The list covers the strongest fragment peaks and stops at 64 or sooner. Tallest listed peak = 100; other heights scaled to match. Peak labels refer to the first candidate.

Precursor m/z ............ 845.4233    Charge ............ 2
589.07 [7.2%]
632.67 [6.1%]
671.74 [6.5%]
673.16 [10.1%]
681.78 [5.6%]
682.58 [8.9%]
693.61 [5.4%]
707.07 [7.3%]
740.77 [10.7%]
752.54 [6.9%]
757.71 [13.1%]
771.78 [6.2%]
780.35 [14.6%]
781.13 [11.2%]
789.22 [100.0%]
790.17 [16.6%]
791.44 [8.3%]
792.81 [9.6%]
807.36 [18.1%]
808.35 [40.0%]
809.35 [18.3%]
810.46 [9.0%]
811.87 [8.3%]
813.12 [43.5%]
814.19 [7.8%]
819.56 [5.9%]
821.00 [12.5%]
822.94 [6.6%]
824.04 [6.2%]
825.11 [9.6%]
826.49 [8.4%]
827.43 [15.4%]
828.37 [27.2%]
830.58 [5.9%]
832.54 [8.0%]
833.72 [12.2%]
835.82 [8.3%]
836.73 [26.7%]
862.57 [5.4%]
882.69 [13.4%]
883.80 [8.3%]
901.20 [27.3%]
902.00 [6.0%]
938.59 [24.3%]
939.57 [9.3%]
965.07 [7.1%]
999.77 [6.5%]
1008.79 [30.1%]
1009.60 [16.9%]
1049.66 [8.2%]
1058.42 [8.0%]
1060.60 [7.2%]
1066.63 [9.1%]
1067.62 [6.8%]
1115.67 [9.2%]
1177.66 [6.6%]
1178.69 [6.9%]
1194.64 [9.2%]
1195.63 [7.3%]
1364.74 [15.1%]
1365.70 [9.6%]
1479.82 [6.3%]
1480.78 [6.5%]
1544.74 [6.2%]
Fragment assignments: 693.61 y6 | 752.54 b7 | 789.22 y15^2+ | 791.44 b8-18 | 836.73 prec-18^2+ | 938.59 y9 | 939.57 y9 13C | 1066.63 y10 | 1067.62 y10 13C | 1177.66 y11-17 | 1194.64 y11 | 1195.63 y11 13C | 1364.74 y13 | 1365.70 y13 13C | 1479.82 y14 | 1480.78 y14 13C
Match: LPN(deam)GIQQGSTFNLGDK, probability 75% or LPNGIQQ(deam)GSTFNLGDK, probability 10% or LPNGIQ(deam)QGSTFNLGDK, probability 10%
Protein's organism: Mus musculus
Neutral mass: 1688.832 Da

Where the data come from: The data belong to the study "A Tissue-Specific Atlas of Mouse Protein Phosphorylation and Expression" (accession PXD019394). This sample is of Mus musculus origin. Digestion of the proteins employed trypsin. The peptide ions were fragmented by CID; the mass spectrometer was LTQ Orbitrap. Low-resolution MS/MS; allow 0.5 m/z on fragment masses.